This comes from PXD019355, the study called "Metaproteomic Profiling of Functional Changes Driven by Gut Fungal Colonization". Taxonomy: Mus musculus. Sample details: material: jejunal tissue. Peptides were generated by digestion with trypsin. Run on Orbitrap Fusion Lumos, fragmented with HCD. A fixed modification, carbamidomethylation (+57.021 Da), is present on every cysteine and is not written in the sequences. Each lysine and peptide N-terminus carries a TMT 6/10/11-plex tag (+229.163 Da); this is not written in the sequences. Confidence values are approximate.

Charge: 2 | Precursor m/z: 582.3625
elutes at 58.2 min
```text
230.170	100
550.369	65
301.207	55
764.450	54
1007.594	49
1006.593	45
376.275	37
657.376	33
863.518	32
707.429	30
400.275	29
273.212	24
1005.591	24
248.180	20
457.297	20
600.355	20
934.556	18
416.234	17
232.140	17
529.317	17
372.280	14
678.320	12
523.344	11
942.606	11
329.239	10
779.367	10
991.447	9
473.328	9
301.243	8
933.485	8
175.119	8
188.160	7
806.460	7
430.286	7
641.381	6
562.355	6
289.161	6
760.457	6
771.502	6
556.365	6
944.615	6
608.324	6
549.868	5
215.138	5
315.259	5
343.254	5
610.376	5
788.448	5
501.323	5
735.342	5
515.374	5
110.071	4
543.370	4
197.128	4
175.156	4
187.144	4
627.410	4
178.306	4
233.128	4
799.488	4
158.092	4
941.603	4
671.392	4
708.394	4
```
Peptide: AVGPSFK - 0.99
Mods: only the fixed ones | Chemical formula: C49[13C]8H92N10[15N]2O13 | Mass error: -1.0 ppm | Bond coverage: 6 of 6 | Order taken from the database: none
Peak annotations:
230.170 → intact tag
301.207 → b1
764.450 → y5
376.275 → y1
863.518 → y6
707.429 → y4
400.275 → b2
273.212 → a1
457.297 → b3
372.280 → a2
523.344 → y2
641.381 → b5
760.457 → a6
610.376 → y3
788.448 → b6